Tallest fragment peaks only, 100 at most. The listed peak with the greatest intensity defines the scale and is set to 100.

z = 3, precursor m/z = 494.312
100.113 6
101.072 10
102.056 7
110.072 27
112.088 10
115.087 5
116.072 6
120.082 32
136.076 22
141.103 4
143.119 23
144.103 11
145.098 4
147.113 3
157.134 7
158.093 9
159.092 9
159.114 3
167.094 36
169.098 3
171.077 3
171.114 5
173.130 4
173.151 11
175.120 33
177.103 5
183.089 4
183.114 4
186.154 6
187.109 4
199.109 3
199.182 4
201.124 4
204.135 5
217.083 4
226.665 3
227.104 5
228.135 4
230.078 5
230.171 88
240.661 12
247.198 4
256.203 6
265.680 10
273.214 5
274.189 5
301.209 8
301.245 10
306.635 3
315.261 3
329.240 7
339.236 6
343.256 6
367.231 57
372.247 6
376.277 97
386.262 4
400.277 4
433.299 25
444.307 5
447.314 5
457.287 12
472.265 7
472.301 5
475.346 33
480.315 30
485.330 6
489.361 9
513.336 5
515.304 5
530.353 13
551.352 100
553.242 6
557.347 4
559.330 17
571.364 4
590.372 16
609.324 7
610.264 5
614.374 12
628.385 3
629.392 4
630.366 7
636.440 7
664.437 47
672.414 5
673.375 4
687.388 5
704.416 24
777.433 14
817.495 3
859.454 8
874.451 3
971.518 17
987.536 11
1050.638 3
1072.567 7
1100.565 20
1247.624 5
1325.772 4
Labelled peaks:
* 376.277 = y(1) +K[TMT6plex]
* 475.346 = y(2) +V
* 590.372 = y(3) +D
* 704.416 = y(4) +N
* 817.495 = y(5) +I
* 367.231 = b(1) +[TMT6plex]-H
* 480.315 = b(2) +I
* 240.661 = b(2)²⁺
* 551.352 = b(3) +A
* 664.437 = b(4) +L
* 687.388 = y(4)-NH3
* 457.287 = y(6)-NH3²⁺
* 339.236 = a(1)
* 636.440 = a(4)
* 110.072 = immonium H
* 230.171 = intact tag
Candidate peptides:
1) [TMT6plex]-HIALINDVK[TMT6plex] (99%)
Monoisotopic mass: 1479.9179 Da; Intensity explained: 46%; Source protein: TetR/AcrR family transcriptional regulator (H16_A3526, Q0K5Y6); Observed mass: 1479.914 Da

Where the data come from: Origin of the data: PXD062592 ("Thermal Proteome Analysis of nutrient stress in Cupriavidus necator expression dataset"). The biological source of the sample is Cupriavidus necator H16. Recorded for this sample: strain: H16; material: cells. The enzyme used for digestion was trypsin. MS instrument: Q Exactive. Fragment peaks have been charge-reduced to 1+ wherever their charge could be determined.